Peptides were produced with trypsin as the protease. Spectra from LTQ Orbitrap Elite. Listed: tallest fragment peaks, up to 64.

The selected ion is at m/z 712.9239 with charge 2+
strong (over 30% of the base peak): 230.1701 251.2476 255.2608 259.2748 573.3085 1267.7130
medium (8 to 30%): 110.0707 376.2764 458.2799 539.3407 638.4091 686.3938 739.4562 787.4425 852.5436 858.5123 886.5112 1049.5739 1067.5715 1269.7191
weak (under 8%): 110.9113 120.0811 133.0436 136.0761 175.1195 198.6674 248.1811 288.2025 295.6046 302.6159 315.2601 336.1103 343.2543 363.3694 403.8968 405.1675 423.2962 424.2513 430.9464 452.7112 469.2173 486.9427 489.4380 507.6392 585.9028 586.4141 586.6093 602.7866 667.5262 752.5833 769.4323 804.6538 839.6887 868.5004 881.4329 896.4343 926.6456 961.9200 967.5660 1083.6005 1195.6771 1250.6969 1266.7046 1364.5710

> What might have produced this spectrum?
[TMT6plex]-LDDLTVYK[TMT6plex] (high)

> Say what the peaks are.
- whole tag, 230.1701
- b3, 573.3085
- y2, 539.3407
- b5, 787.4425
- y1, 376.2764
- y5, 852.5436
- b4, 686.3938
- b2, 458.2799
- b6, 886.5112
- a6, 858.5123
- y4, 739.4562
- y3, 638.4091
- b7, 1049.5739
- y6, 967.5660
- Y immonium, 136.0761
- a1, 315.2601
- b6-H2O, 868.5004
- b5-H2O, 769.4323
- b1, 343.2543

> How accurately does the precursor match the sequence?
+0.3 ppm, based on a calculated m/z of 712.9237.

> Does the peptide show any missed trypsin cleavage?
No.